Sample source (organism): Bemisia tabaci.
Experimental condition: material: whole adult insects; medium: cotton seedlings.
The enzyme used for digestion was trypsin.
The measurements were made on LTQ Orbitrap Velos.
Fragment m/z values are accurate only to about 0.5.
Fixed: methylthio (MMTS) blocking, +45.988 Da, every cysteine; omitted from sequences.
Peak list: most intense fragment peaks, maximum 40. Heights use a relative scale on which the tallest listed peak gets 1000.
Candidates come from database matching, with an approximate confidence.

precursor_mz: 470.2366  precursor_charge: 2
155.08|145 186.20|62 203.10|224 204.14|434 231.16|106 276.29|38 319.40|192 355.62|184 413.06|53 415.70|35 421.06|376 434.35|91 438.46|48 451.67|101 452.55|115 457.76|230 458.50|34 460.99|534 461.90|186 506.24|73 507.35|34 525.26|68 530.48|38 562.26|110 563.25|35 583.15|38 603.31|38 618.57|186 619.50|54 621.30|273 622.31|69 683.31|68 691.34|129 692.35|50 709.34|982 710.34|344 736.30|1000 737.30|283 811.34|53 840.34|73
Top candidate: VMFKDDGK, fairly confident
Elemental formula: C41H66N10O13S
Calculated mass: 938.4532 Da
Backbone bonds with an ion: 6 of 7
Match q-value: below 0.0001
Protein: Polyadenylate-binding protein (BEMITA_LOCUS9316, A0A9P0F645)
Residues: 225-232
Neutral mass: 938.459 Da
Stretches of unproven order: G7-K8
Fragment annotation:
155.08|145[?] 186.20|62[y(2)-H2O] 203.10|224[a(2)] 204.14|434[y(2)] 231.16|106[b(2)] 276.29|38[?] 319.40|192[?] 355.62|184[?] 413.06|53[?] 415.70|35[?] 421.06|376[y(7)++] 434.35|91[y(4)] 438.46|48[?] 451.67|101[?] 452.55|115[?] 457.76|230[?] 458.50|34[?] 460.99|534[parent-H2O++] 461.90|186[?] 506.24|73[b(4)] 507.35|34[?] 525.26|68[?] 530.48|38[?] 562.26|110[y(5)] 563.25|35[y(5) isotope] 583.15|38[?] 603.31|38[b(5)-H2O] 618.57|186[?] 619.50|54[?] 621.30|273[b(5)] 622.31|69[b(5) isotope] 683.31|68[?] 691.34|129[y(6)-H2O] 692.35|50[?] 709.34|982[y(6)] 710.34|344[y(6) isotope] 736.30|1000[b(6)] 737.30|283[b(6) isotope] 811.34|53[?] 840.34|73[y(7)]